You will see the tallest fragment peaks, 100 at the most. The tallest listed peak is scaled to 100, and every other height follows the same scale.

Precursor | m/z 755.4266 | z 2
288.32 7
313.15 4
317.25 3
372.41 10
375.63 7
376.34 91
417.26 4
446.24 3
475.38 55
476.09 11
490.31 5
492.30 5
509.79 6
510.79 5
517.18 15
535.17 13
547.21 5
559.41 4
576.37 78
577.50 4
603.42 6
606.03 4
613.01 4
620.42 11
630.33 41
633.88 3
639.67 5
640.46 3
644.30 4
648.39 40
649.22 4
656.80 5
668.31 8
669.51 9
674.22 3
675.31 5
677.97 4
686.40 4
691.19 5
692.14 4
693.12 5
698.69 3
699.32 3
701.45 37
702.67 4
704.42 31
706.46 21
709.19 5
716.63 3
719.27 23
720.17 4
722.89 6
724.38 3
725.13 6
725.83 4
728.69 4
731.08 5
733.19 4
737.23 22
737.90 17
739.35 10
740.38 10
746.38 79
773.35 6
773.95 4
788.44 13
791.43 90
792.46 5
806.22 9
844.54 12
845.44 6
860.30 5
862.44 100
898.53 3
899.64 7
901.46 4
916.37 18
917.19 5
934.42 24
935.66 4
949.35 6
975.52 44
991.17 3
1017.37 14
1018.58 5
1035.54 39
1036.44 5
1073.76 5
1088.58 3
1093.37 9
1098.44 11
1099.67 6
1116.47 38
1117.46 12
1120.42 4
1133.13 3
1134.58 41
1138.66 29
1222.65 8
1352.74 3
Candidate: ATAGAYIASQTVK[+229.1629]
ID confidence: 0.99
PTMs: a TMT 6/10/11-plex tag on K13 | Chemical formula: C64[13C]4H113N16[15N]O21 | Calculated mass: 1508.8401 Da | Explained intensity: 71% | Backbone bonds with an ion: 9 of 12 | Precursor neutral mass: 1508.839 Da
Peak annotations:
m/z 376.34: y1
m/z 475.38: y2
m/z 576.37: y3
m/z 704.42: y4
m/z 791.43: y5
m/z 862.44: y6
m/z 975.52: y7
m/z 1138.66: y8
m/z 669.51: y11++
m/z 372.41: b5
m/z 535.17: b6
m/z 648.39: b7
m/z 719.27: b8
m/z 806.22: b9
m/z 934.42: b10
m/z 1035.54: b11
m/z 1134.58: b12
m/z 559.41: y3-NH3
m/z 686.40: y4-H2O
m/z 773.35: y5-H2O
m/z 844.54: y6-H2O
m/z 517.18: b6-H2O
m/z 630.33: b7-H2O
m/z 788.44: b9-H2O
m/z 916.37: b10-H2O
m/z 1017.37: b11-H2O
m/z 1116.47: b12-H2O
m/z 746.38: precursor-H2O++
m/z 577.50: y3 isotope
m/z 649.22: b7 isotope
m/z 720.17: b8 isotope
m/z 792.46: y5 isotope
m/z 917.19: b10-H2O isotope
m/z 1036.44: b11 isotope
m/z 1117.46: b12-H2O isotope

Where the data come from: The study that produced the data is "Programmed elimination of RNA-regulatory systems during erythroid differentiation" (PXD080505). The study covers Homo sapiens and Mus musculus. The sample: material: sorted blood reticulocytes; method: TMT multiplexed, SPS-MS3 with FAIMS; fraction: BPRP fraction 01. Proteolysis: trypsin. The spectra were recorded with CID fragmentation. Fragments were measured at unit resolution, so match them within 0.5 m/z.